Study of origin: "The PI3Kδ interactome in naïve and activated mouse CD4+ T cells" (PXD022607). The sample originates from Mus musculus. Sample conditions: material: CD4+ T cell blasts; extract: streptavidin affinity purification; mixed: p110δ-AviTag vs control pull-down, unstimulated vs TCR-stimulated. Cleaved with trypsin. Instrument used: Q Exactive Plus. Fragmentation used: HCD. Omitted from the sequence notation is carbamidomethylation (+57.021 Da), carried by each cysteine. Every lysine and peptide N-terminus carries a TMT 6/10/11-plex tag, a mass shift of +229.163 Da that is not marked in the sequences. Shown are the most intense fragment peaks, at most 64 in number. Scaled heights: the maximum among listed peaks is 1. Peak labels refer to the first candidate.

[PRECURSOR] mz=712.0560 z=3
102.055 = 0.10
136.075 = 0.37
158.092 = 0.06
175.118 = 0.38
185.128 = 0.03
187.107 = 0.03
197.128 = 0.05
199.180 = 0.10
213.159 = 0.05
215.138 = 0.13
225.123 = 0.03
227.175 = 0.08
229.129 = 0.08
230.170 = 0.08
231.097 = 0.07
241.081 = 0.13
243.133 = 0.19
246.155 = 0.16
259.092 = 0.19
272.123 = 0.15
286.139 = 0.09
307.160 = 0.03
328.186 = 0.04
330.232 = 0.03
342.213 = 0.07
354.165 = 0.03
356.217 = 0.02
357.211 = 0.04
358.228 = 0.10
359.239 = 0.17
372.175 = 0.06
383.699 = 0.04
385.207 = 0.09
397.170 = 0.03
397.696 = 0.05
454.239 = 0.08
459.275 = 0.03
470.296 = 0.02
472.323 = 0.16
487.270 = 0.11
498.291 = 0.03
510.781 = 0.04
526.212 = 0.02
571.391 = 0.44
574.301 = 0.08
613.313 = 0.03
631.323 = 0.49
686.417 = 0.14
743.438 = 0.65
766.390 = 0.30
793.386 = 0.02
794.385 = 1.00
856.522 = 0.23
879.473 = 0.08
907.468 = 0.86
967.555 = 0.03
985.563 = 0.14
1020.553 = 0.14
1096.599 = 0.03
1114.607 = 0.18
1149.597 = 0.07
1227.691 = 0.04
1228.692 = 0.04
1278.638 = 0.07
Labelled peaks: 102.055 imm(E) | 136.075 imm(Y) | 158.092 y1-NH3 | 175.118 y1 | 185.128 int LA | 199.180 int LI-CO | 213.159 int VL | 215.138 int IE-CO | 225.123 int IE-H2O | 227.175 int LI | 229.129 y2-NH3 | 230.170 tag ion | 231.097 int EE-CO | 241.081 int EE-H2O | 243.133 int IE | 246.155 y2 | 259.092 int EE | 272.123 int GDV | 286.139 int IGD | 328.186 int DVL | 330.232 a1 | 342.213 y3-NH3 | 354.165 int IEE-H2O | 356.217 int LIE | 358.228 b1 | 359.239 y3 | 372.175 int IEE | 385.207 int IGDV | 459.275 a2 | 472.323 y4 | 487.270 b2 | 571.391 y5 | 574.301 b3 | 613.313 b4-H2O | 631.323 b4 | 686.417 y6 | 743.438 y7 | 766.390 a5 | 794.385 b5 | 856.522 y8 | 879.473 a6 | 907.468 b6 | 967.555 y9-H2O | 985.563 y9 | 1020.553 b7 | 1096.599 y10-H2O | 1114.607 y10 | 1149.597 b8 | 1227.691 y11 | 1228.692 y11 isotope | 1278.638 b9
Putative peptide: QESGYLIEEIGDVLLAR - 99%
Modifications: only the fixed ones | Calculated monoisotopic mass: 2133.1520 Da | Mass error: -2.7 ppm | Share of listed intensity explained: 95% | Backbone bonds with an ion: 16 of 16 | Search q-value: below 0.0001 | Protein match: Rho guanine nucleotide exchange factor 1 (Arhgef1, Q61210) | Protein's organism: Mus musculus | Residues the ladder does not order: none